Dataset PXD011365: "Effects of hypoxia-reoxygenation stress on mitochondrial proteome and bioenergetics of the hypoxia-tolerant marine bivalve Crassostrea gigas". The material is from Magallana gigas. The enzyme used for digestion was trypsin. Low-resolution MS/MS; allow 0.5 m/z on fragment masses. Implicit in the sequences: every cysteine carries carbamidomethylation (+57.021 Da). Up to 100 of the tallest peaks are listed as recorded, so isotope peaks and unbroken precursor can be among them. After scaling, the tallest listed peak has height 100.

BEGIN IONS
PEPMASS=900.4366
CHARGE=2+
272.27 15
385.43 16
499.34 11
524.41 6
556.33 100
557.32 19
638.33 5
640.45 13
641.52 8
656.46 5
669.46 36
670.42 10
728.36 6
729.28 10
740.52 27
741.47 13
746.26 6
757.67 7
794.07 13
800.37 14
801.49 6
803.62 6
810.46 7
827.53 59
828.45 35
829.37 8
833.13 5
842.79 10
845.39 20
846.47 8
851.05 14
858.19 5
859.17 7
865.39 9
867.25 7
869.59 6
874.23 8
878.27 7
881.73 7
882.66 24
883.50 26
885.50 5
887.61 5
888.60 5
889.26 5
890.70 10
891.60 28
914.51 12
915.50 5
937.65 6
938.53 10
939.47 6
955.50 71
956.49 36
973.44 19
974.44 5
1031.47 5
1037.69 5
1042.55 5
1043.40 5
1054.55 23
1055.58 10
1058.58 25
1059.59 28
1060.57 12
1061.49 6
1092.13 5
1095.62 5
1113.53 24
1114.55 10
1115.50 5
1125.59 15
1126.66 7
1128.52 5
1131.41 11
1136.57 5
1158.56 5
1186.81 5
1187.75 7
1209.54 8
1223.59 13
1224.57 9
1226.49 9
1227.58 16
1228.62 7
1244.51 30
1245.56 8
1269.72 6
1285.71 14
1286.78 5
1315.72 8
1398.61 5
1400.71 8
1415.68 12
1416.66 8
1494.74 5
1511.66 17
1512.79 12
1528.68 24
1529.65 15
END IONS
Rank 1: VNGEDCAVQSAIGNLPR, near certain, 99%
Mods: only the fixed ones
Elemental formula: C73H122N24O27S
Monoisotopic mass: 1798.8632 Da
Precursor error: -2.5 ppm
Share of listed intensity explained: 67%
Cleavages seen: 14 of 16
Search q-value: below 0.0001
Ion assignments:
556.33	y5
955.50	y9
827.53	y8
669.46	y6
956.49	y9 isotope
828.45	y8 isotope
1244.51	b12
891.60	precursor-H2O 2+
740.52	y7
1528.68	b15
1113.53	b11-H2O
1054.55	y10
845.39	b8
557.32	y5 isotope
973.44	b9
1511.66	b15-NH3 or y14-H2O
385.43	y3
1227.58	b12-NH3
1125.59	y11
272.27	y2
1285.71	y12
851.05	y16 2+
741.47	y7 isotope
794.07	y15 2+
1415.68	b14
499.34	y4
1131.41	b11
729.28	b7-NH3
1114.55	b11-H2O isotope
670.42	y6 isotope
938.53	y9-NH3
1055.58	y10 isotope
1226.49	b12-H2O
1400.71	y13
1245.56	b12 isotope
1416.66	b14 isotope
846.47	b8 isotope
810.46	y8-NH3
1126.66	y11 isotope
1228.62	b12-NH3 isotope
937.65	y9-H2O
939.47	y9-NH3 isotope
728.36	b7-H2O
746.26	b7
974.44	b9 isotope
1286.78	y12 isotope
1037.69	y10-NH3
1043.40	b10-NH3
1398.61	b14-NH3
1042.55	b10-H2O